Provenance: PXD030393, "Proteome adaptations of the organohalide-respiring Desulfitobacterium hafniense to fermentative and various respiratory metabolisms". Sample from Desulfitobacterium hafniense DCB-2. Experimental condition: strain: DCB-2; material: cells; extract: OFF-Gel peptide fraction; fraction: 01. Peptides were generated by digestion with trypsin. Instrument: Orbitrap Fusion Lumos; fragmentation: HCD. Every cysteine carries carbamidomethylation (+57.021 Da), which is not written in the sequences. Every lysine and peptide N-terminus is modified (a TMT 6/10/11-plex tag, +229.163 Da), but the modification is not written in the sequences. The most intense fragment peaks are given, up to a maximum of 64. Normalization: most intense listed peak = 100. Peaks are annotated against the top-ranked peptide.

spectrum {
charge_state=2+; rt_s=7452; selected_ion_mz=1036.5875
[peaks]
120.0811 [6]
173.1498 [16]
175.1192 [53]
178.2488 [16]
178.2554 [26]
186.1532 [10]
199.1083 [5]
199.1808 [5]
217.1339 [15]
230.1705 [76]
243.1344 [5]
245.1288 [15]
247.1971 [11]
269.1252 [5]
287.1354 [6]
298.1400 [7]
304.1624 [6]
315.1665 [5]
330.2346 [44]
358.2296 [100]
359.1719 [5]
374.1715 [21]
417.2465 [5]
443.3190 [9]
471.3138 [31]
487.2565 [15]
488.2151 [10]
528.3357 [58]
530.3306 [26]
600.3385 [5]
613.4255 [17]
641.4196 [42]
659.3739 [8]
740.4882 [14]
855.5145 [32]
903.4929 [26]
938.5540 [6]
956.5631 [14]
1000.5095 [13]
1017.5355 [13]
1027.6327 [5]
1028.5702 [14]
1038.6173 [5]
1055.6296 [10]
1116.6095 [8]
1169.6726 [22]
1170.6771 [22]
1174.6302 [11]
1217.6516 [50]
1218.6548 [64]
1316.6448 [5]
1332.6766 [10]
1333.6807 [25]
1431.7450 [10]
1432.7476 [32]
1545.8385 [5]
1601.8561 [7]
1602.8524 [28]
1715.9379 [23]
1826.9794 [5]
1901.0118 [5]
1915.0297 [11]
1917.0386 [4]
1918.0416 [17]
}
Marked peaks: y1 = 175.1192, y2 = 304.1624, y3 = 417.2465, y4 = 530.3306, y5 = 659.3739, y7 = 903.4929, y8 = 1017.5355, y9 = 1116.6095, y10 = 1217.6516, y11 = 1332.6766, y12 = 1431.7450, y14 = 1601.8561, b1 = 358.2296, b2 = 471.3138, b3 = 528.3357, b4 = 641.4196, b5 = 740.4882, b6 = 855.5145, b7 = 956.5631, b8 = 1055.6296, b9 = 1169.6726, y2-NH3 = 287.1354, y8-NH3 = 1000.5095, b7-H2O = 938.5540, a1 = 330.2346, a2 = 443.3190, a4 = 613.4255, a8 = 1027.6327, int(PF-CO) = 217.1339, int(EL) = 243.1344, int(PF) = 245.1288, int(TVN) = 315.1665, int(NPF) = 359.1719, int(PFE) = 374.1715, int(PFEL) = 487.2565, int(NPFE) = 488.2151, int(PFELL) = 600.3385, F immonium = 120.0811, tag ion = 230.1705, b9 isotope = 1170.6771, y10 isotope = 1218.6548
Top candidate: QLGIVDTVNPFELLER (0.99)
Formula: C91[13C]4H155N22[15N]O28
Precursor error: +4.2 ppm
Matched intensity: 76%
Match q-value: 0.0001
Source protein: FAD-dependent pyridine nucleotide-disulphide oxidoreductase (Dhaf_0250, B8G0P9)
Measured neutral mass: 2071.160 Da
Order not fixed by the main ion series: P10-F11